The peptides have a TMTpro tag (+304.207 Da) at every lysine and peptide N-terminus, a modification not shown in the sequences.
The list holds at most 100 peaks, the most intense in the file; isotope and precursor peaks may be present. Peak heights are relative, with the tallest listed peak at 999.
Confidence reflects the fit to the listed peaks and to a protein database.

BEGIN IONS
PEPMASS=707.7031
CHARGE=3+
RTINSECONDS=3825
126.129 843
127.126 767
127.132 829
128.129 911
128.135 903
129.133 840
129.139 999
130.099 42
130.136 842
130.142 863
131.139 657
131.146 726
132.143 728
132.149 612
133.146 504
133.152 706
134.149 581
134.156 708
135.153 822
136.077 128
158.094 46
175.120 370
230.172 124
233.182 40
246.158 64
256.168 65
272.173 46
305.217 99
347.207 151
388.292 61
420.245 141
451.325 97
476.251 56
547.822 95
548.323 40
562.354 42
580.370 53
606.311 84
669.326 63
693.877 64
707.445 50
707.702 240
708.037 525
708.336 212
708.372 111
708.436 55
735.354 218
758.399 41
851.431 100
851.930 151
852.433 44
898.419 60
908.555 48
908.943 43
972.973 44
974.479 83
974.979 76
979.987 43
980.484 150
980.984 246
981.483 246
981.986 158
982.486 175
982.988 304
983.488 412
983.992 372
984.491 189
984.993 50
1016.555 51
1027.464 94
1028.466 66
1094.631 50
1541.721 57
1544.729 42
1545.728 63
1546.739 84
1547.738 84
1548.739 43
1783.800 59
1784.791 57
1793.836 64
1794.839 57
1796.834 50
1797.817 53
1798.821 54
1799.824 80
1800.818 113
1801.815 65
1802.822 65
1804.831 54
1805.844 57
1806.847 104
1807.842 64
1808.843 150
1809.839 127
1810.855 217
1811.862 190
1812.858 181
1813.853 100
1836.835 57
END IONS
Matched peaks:
  175.120 y1 +R
  246.158 y2 +A
  347.207 y3 +T
  476.251 y4 +E
  908.555 y5 +K
  1094.631 y6 +W
  547.822 y6++
  693.877 y8++ +YE
  758.399 y9++ +E
  851.431 y11++ +GE
  420.245 b1 +D
  606.311 b3 +GE
  735.354 b4 +E
  898.419 b5 +Y
  1027.464 b6 +E
  158.094 y1-NH3
  707.702 precursor+++
  136.077 imm Y
  305.217 intact tag
  126.129 reporter
  127.126 reporter
  127.132 reporter
  128.129 reporter
  128.135 reporter
  129.133 reporter
  129.139 reporter
  130.136 reporter
  130.142 reporter
  131.139 reporter
  131.146 reporter
  132.143 reporter
  132.149 reporter
  133.146 reporter
  133.152 reporter
  134.149 reporter
  134.156 reporter
  135.153 reporter
  548.323 y6++ M+1
  708.037 precursor+++ M+1
  708.372 precursor+++ M+2
  851.930 y11++ M+1
  852.433 y11++ M+2
  1028.466 b6 M+1
Peptide matches:
1. DGEEYEWKETAR [0.99]
PTMs: only the fixed ones
Calculated monoisotopic mass: 2120.0671 Da
Matched intensity: 74%
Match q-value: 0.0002
Order taken from the database: G2-E3

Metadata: The sample derives from Mus musculus. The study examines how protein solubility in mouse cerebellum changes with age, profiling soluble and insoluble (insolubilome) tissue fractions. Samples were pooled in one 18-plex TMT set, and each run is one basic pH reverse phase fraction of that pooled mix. Recorded for this sample: run type: fraction series; material: cerebellum; fraction: 42. Proteolysis was carried out with trypsin. The peptide ions were fragmented by HCD; the mass spectrometer was Orbitrap Exploris 480.